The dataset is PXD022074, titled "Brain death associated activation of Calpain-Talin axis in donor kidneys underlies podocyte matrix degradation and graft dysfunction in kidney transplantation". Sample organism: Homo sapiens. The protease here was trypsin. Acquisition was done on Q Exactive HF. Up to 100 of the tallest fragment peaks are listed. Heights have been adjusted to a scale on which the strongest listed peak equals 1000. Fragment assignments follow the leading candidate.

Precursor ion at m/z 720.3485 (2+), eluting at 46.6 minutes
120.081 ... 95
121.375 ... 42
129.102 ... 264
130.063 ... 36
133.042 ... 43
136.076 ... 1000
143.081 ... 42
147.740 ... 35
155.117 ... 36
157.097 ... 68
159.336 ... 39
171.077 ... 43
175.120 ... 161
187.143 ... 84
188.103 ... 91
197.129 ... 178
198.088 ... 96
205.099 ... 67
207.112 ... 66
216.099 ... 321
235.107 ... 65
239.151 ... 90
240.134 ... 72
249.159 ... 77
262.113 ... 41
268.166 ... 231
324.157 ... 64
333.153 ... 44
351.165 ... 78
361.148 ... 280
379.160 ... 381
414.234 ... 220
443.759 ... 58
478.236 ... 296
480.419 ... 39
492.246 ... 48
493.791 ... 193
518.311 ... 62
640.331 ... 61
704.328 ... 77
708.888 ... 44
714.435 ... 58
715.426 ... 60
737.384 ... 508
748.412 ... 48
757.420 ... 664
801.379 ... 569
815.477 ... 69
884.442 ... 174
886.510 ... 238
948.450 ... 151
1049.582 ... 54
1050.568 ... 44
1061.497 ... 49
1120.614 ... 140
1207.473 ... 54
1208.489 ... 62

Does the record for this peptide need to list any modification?
Yes, it bears oxidation on M11.

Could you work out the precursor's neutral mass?
The expression (m/z − 1.00728) × 2 evaluates to 1438.682 Da.

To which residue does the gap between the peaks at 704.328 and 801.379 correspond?
With a residue mass of 97.053, proline (P) matches the gap of 97.051.

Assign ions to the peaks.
[(478.236, "y4"), (704.328, "y6 +PE"), (801.379, "y7 +P"), (948.450, "y8 +F"), (216.099, "b2 +NT"), (379.160, "b3 +Y"), (492.246, "b4 +I"), (129.102, "y1-18"), (414.234, "y4-64"), (640.331, "y6-64"), (737.384, "y7-64"), (198.088, "b2-18"), (361.148, "b3-18"), (188.103, "a2"), (351.165, "a3"), (324.157, "int PPE"), (120.081, "F immonium"), (136.076, "Y immonium")]

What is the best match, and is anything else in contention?
NTYIFPPEPSM[+15.9949]K (99%)

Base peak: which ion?
That peak, m/z 136.076, is Y immonium: the immonium ion of tyrosine.